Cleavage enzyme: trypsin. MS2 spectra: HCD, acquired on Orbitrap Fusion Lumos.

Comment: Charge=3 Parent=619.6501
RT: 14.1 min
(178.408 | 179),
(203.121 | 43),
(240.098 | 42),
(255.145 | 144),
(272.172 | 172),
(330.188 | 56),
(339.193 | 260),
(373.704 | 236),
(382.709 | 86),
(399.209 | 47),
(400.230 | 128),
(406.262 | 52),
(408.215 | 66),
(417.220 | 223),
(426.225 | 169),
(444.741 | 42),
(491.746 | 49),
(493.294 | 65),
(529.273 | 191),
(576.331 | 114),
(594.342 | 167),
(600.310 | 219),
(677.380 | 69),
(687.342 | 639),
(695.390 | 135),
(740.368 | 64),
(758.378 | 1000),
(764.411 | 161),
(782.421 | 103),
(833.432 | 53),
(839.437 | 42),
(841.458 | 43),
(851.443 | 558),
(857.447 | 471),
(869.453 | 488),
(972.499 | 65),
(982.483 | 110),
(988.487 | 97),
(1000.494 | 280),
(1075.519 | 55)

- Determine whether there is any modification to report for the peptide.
  Yes, the following: a TMTpro tag on the N-terminus.

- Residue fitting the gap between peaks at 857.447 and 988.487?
  Peak-to-peak difference 131.040; matches methionine (M), residue mass 131.040.

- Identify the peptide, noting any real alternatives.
  1. [+304.2071]-TSTTSSMVASAEQPR | 99%

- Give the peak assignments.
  [(255.145, "y2-NH3"), (272.172, "y2"), (400.230, "y3"), (406.262, "b1"), (493.294, "b2"), (529.273, "y4"), (576.331, "b3-H2O"), (594.342, "b3"), (600.310, "y5"), (677.380, "b4-H2O"), (687.342, "y6"), (695.390, "b4"), (740.368, "y7-H2O"), (758.378, "y7"), (764.411, "b5-H2O"), (782.421, "b5"), (839.437, "y8-H2O"), (841.458, "a6"), (851.443, "b6-H2O"), (857.447, "y8"), (869.453, "b6"), (972.499, "a7"), (982.483, "b7-H2O"), (988.487, "y9"), (1000.494, "b7"), (1075.519, "y10")]

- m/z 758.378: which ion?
  For m/z 758.378, the assignment is y7: the last 7 residues (ASAEQPR), charge 1+.

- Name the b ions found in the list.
  b1, b2, b3, b4, b5, b6 and b7.